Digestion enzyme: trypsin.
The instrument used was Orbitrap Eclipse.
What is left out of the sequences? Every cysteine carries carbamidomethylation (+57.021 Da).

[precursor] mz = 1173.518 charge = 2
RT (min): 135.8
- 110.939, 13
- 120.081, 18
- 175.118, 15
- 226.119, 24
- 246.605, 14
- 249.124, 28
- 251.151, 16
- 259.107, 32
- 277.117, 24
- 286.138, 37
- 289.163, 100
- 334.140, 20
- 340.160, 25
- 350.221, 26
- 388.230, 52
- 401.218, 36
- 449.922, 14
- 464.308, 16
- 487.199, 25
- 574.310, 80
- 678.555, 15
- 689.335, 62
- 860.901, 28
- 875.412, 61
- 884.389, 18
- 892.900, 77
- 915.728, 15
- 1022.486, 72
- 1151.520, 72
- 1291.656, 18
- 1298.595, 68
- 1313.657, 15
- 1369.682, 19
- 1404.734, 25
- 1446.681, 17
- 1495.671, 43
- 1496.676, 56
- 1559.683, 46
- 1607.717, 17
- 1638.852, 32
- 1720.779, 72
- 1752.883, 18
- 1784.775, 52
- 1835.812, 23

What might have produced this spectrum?
EFGIDPQNM[+15.9949]FEFWDWVGGR
Estimated probability: 99%

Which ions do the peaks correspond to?
imm(F) = 120.081 | y1 = 175.118 | internal PQ = 226.119 | a2 = 249.124 | b2-H2O = 259.107 | b2 = 277.117 | internal GID = 286.138 | y3 = 289.163 | b3 = 334.140 | internal PQN = 340.160 | y4 = 388.230 | internal PQNM[+15.9949] = 487.199 | y5 = 574.310 | y6 = 689.335 | y14-CH4SO²⁺ = 860.901 | y7 = 875.412 | b8-NH3 = 884.389 | y14²⁺ = 892.900 | y8 = 1022.486 | y9 = 1151.520 | y10 = 1298.595 | y12-CH4SO = 1495.671 | y12-CH4SO M+1 = 1496.676 | y12 = 1559.683 | y14-CH4SO = 1720.779 | y14 = 1784.775 | y15-CH4SO = 1835.812

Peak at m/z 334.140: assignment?
The ion b3 accounts for m/z 334.140: the first 3 residues (EFG), charge 1+.

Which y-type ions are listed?
y1, y3, y4, y5, y6, y7, y8, y9, y10, y12 and y14.

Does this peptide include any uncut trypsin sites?
None present.